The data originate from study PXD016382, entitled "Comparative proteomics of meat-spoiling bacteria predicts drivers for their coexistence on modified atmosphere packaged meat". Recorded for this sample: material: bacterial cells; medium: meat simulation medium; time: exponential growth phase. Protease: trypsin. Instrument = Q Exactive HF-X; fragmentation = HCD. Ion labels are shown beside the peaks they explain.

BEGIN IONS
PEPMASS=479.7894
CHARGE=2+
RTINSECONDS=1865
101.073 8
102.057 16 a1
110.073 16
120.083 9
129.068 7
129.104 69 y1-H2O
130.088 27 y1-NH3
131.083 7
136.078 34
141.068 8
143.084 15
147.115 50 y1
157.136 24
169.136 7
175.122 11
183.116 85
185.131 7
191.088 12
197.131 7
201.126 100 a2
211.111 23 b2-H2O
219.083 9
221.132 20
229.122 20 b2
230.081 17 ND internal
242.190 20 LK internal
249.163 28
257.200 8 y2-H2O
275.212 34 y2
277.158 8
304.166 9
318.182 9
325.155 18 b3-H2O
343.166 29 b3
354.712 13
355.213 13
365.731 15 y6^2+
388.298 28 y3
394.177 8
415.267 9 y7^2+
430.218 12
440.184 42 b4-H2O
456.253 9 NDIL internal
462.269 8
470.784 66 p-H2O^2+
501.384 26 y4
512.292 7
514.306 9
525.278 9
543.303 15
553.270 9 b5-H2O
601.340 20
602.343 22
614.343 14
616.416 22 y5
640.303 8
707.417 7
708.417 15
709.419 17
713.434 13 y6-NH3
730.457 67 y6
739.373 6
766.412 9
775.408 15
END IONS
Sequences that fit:
- EVNDILKK (prob. 0.99)
Mods: none | Formula: C42H75N11O14 | Calculated monoisotopic mass: 957.5495 Da | Backbone bonds with an ion: 7 of 7 | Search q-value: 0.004 | Measured neutral mass: 957.564 Da